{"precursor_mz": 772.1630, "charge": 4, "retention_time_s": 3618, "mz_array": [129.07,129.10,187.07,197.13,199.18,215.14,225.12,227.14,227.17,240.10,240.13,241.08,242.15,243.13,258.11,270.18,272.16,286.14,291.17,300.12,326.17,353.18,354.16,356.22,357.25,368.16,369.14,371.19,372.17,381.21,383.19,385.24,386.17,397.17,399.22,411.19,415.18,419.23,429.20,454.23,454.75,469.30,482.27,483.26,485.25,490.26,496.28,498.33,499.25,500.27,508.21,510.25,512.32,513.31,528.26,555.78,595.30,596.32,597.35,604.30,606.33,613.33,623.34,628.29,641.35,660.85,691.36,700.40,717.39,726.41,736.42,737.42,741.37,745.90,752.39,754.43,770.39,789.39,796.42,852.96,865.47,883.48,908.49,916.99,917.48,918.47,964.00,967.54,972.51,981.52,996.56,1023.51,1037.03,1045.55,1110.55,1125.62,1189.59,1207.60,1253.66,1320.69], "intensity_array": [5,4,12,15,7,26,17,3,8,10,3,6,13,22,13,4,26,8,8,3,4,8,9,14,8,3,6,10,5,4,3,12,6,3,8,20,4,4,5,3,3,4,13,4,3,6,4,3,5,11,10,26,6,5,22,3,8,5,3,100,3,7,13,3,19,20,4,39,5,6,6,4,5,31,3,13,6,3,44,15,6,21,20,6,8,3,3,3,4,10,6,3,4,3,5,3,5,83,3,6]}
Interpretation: ELEGVILELQEQLTGLIPSDHAPLAQGSK
Chance of being right: 99%
Mods: none
Theoretical neutral mass: 3084.6343 Da
Protein: RUN domain-containing protein 3A (RUNDC3A, Q59EK9)
Species: Homo sapiens
Order not fixed by the main ion series: E1-L2, H21-A22, P23-L24, G27-K29
Ion assignments:
| m/z | ion |
|---|---|
| 129.10 | y1-H2O |
| 187.07 | int. EG |
| 199.18 | int. IL-CO |
| 215.14 | a2 |
| 225.12 | b2-H2O |
| 227.17 | int. IL |
| 240.10 | int. QE-H2O |
| 242.15 | int. LQ |
| 243.13 | b2 |
| 258.11 | int. QE |
| 270.18 | int. GVI |
| 272.16 | int. LTG |
| 286.14 | int. EGV |
| 291.17 | y3 |
| 300.12 | int. PSD |
| 353.18 | int. ELQ-H2O |
| 354.16 | b3-H2O |
| 356.22 | int. ILE |
| 368.16 | int. QEQ-H2O |
| 371.19 | int. ELQ |
| 372.17 | b3 |
| 385.24 | int. LTGL |
| 386.17 | int. QEQ |
| 399.22 | int. LEGV |
| 411.19 | b4-H2O |
| 419.23 | y4 |
| 429.20 | b4 |
| 454.75 | y9++ |
| 469.30 | int. ILEL |
| 490.26 | y5 |
| 499.25 | int. LQEQ |
| 508.21 | int. PSDHA |
| 510.25 | b5-H2O |
| 528.26 | b5 |
| 555.78 | y11++ |
| 595.30 | y12-H2O++ |
| 604.30 | y12++ |
| 623.34 | b6-H2O |
| 641.35 | b6 |
| 660.85 | y13++ |
| 700.40 | y7 |
| 717.39 | y14++ |
| 736.42 | b7-H2O |
| 745.90 | y15++ |
| 754.43 | b7 |
| 796.42 | y16++ |
| 852.96 | y17++ |
| 865.47 | b8-H2O |
| 883.48 | b8 |
| 908.49 | y9 |
| 916.99 | y18++ |
| 972.51 | y19-H2O++ |
| 981.52 | y19++ |
| 996.56 | b9 |
| 1023.51 | y10 |
| 1037.03 | y20-NH3++ |
| 1045.55 | y20++ |
| 1110.55 | y11 |
| 1189.59 | y12-H2O |
| 1207.60 | y12 |
| 1253.66 | b11 |
| 1320.69 | y13 |

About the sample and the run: The origin of the sample is Homo sapiens. The proteins had been digested by trypsin. Method used for fragmentation: HCD.